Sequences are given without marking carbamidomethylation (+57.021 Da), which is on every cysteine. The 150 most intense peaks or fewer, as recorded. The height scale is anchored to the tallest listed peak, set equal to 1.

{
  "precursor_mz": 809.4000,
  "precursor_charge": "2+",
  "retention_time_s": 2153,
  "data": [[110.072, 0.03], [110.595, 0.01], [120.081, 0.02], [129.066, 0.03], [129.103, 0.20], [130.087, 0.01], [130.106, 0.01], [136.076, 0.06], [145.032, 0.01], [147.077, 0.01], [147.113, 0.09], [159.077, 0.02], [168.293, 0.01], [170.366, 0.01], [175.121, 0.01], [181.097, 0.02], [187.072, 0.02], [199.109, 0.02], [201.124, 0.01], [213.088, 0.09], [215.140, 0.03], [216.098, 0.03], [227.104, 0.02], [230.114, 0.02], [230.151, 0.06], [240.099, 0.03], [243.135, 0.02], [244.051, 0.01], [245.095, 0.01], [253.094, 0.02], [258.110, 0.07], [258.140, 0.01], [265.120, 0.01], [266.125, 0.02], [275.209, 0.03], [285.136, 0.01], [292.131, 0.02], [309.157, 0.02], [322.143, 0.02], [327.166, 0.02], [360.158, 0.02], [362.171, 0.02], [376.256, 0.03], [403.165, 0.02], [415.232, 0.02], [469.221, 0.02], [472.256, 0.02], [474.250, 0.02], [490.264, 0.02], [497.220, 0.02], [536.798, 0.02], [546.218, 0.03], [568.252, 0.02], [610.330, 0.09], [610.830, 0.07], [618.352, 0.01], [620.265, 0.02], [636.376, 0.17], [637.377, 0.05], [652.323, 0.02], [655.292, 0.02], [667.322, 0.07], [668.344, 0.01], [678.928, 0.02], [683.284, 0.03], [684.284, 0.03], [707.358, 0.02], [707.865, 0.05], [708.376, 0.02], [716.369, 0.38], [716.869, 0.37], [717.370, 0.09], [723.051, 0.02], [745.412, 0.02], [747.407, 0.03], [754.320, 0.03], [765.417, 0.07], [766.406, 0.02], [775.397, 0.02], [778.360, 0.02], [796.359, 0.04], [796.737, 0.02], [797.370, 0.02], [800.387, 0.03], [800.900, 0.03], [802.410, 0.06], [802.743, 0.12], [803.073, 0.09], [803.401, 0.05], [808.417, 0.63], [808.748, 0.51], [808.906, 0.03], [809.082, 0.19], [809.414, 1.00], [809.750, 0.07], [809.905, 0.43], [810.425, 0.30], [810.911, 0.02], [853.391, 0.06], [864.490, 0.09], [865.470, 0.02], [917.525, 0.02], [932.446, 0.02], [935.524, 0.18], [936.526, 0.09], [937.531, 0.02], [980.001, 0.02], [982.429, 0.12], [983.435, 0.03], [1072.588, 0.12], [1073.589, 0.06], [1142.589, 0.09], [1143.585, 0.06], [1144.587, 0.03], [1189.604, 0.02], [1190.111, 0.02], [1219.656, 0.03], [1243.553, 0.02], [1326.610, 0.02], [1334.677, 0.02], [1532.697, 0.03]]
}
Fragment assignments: 110.072 (imm. H), 120.081 (imm. F), 129.103 (y(1)-H2O), 130.087 (y(1)-NH3), 130.106 (y(1)-H2O 13C), 136.076 (imm. Y), 147.113 (y(1)), 159.077 (a(2)), 187.072 (b(2)), 199.109 (int. EP-CO), 213.088 (int. PD), 227.104 (int. EP), 230.151 (int. TK), 265.120 (int. YT), 275.209 (y(2)), 285.136 (int. FH), 360.158 (int. PDF), 362.171 (int. PYT), 376.256 (y(3)), 490.264 (int. PYTK), 497.220 (int. PDFH), 536.798 (y(9)^2), 546.218 (b(5)), 568.252 (int. PDFHA), 610.330 (y(10)^2), 610.830 (y(10)^2 13C), 636.376 (y(5)), 637.377 (y(5) 13C), 667.322 (int. PDFHAV), 683.284 (b(6)), 707.358 (y(12)-H2O^2), 707.865 (y(12)-NH3^2), 716.369 (y(12)^2), 716.869 (y(12)^2 13C), 717.370 (y(12)^2 13C2), 747.407 (y(6)-H2O), 754.320 (b(7)), 765.417 (y(6)), 800.387 (p-H2O^2), 800.900 (p-NH3^2), 853.391 (b(8)), 864.490 (y(7)), 917.525 (y(8)-H2O), 935.524 (y(8)), 936.526 (y(8) 13C), 937.531 (y(8) 13C2), 982.429 (b(9)), 983.435 (b(9) 13C), 1072.588 (y(9)), 1073.589 (y(9) 13C), 1219.656 (y(10)), 1334.677 (y(11))
Proposed peptides:
1. GEPDFHAVEPYTKK | secure, 99%
Mods: none
Calculated monoisotopic mass: 1616.7835 Da
Share of listed intensity explained: 41%
Bonds covered: 11 of 13
Protein: Signal transducer and activator of transcription 1-alpha/beta (STAT1, P42224)
Protein positions: 624-637
Residues whose order the peaks leave open: G1-E2, P10-Y11

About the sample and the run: Sample: Homo sapiens. MS/MS fragmentation: HCD.